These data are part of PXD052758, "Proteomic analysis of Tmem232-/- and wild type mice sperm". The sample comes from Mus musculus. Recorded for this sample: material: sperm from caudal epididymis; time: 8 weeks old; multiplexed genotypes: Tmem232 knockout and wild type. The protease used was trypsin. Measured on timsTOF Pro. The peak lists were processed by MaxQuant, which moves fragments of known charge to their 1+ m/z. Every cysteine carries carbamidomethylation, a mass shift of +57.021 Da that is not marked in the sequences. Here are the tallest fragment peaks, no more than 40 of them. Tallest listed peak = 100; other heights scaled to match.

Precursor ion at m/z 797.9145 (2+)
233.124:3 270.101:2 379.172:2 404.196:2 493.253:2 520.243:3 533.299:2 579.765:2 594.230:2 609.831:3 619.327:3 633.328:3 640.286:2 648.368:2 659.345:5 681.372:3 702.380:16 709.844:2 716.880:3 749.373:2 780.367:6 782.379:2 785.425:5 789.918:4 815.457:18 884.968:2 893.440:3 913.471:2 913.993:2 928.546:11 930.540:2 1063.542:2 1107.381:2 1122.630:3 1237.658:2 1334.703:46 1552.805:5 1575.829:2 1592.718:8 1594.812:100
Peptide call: (+26)-YAPDGHLITLSEPR
Match probability: 0.85
Competing matches: other (0.15)
Calculated mass: 1593.8151 Da; Bond coverage: 7 of 13
Peak assignments:
  702.380 y6
  815.457 y7 +I
  928.546 y8 +L
  533.299 y9^2 +H
  1122.630 y10 +G
  1237.658 y11 +D
  619.327 y11^2
  1334.703 y12 +P
  780.367 b7
  893.440 b8 +I
  659.345 y12-17^2
  233.124 a2
  1594.812 precursor